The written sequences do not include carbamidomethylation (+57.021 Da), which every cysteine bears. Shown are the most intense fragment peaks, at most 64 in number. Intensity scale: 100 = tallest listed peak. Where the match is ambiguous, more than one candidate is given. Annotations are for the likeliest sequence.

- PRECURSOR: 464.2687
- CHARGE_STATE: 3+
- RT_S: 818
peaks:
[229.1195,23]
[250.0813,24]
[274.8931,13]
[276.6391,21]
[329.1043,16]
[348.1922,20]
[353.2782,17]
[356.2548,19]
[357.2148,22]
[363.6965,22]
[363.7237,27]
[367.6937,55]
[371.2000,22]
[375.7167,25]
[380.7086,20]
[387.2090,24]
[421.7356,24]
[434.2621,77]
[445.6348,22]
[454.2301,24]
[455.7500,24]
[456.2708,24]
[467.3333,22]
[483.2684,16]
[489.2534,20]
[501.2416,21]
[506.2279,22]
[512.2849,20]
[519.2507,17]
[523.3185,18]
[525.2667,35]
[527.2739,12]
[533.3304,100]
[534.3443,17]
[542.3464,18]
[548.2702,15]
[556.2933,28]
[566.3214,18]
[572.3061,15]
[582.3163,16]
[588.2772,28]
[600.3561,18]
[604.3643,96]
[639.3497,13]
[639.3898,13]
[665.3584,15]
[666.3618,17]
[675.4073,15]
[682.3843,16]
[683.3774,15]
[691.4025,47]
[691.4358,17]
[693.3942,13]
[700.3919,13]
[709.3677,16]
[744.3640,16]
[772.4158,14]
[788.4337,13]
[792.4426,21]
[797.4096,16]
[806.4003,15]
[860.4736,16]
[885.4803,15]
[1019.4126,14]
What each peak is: y4 (434.2621), y5 (533.3304), y6 (604.3643), y7 (691.4025), y8 (792.4426), b6 (700.3919), b5-NH3 (582.3163), b6-H2O (682.3843), b6-NH3 (683.3774), int KID (357.2148)
Peptide: KKIDNTSAVSSIK
Estimated probability: 0.45
Runners-up: KKIDNTSAVSSLK, probability 0.45
The I/L forms fit the peaks equally well.
Measured neutral mass: 1389.784 Da

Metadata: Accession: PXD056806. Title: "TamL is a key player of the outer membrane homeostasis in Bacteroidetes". Source organism: Flavobacterium johnsoniae. The sample: medium: CYE medium. Digested with trypsin. MS instrument: timsTOF Pro.